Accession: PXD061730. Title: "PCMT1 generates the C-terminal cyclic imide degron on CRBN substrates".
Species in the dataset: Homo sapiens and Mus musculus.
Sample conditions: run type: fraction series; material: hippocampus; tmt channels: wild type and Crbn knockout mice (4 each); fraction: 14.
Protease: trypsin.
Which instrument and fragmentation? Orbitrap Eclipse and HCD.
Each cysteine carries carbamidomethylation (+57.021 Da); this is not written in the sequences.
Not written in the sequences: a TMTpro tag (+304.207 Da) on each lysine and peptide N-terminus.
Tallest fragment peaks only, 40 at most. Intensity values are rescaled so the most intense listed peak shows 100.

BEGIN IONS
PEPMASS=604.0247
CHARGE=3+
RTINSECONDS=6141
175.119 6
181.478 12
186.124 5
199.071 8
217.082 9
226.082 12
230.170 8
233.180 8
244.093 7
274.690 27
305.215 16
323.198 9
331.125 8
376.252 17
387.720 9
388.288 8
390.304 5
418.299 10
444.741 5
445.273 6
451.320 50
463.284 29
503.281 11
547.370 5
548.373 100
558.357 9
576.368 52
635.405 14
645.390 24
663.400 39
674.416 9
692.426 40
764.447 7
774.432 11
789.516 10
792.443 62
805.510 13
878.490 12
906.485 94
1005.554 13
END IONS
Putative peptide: ASLSENVLGSPK
Confidence: 0.99
Could also be: none
Modified residues: only the fixed ones
Chemical formula: C67[13C]14H138N16[15N]4O25
Theoretical neutral mass: 1809.0493 Da
Intensity explained: 86%
Taxon: Mus musculus
Precursor neutral mass: 1809.052 Da
Residues the ladder does not order: none
Marked peaks: internal-SE-H2O 199.071 | internal-SE 217.082 | internal-EN-H2O 226.082 | internal-EN 244.093 | y2^2 274.690 | intact tag 305.215 | internal-SEN 331.125 | b1 376.252 | b2-H2O 445.273 | y1 451.320 | b2 463.284 | y2 548.373 | b3-H2O 558.357 | b3 576.368 | y3 635.405 | b4-H2O 645.390 | b4 663.400 | y4-H2O 674.416 | y4 692.426 | a5 764.447 | b5-H2O 774.432 | b5 792.443 | y5 805.510 | a6 878.490 | b6 906.485 | b7 1005.554